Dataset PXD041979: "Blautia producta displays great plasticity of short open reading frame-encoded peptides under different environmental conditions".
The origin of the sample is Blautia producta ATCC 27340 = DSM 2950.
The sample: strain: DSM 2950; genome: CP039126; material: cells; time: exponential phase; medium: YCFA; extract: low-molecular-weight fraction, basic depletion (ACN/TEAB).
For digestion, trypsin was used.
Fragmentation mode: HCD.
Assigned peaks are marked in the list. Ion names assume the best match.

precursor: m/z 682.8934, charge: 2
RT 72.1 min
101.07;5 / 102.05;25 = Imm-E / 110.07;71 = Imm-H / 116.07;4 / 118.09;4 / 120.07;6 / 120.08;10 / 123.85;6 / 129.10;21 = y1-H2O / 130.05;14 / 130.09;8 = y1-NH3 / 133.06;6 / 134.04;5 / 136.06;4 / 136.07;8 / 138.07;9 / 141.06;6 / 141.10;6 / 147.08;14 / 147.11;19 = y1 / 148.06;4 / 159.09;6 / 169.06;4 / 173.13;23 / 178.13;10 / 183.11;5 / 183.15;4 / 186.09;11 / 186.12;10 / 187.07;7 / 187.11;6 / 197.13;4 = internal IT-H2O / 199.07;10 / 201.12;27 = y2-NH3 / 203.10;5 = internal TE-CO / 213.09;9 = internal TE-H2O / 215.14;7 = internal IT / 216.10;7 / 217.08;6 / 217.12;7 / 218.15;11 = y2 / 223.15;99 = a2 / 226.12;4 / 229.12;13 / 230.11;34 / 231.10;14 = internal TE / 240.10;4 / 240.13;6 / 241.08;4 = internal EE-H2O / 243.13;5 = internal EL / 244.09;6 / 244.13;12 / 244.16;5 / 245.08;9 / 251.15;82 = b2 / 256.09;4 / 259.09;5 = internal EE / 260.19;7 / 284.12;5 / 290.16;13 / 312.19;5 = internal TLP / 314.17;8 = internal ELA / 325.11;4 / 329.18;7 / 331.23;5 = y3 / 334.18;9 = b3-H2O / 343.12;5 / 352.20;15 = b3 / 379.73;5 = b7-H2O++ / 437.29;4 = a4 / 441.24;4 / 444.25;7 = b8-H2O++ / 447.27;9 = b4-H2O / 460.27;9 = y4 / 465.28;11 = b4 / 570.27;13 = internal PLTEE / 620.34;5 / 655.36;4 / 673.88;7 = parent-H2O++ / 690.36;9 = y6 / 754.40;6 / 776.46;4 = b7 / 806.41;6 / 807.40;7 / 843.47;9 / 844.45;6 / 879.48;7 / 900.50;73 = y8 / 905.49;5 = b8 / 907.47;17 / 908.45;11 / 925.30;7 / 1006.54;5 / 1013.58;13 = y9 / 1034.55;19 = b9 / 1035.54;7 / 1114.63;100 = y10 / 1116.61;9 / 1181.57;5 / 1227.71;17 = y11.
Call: HITLPLTEELAK (high)
Calculated monoisotopic mass: 1363.7711 Da
Error: +0.8 ppm
Cleavages seen: 10 of 11
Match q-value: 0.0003
Source protein: Fe-S-containing hydro-lyase (GXM18_18345, A0ABX6JAV7)
Location: 4-15
Taxon: Blautia producta
Measured neutral mass: 1363.772 Da
Order not fixed by the main ion series: P5-L6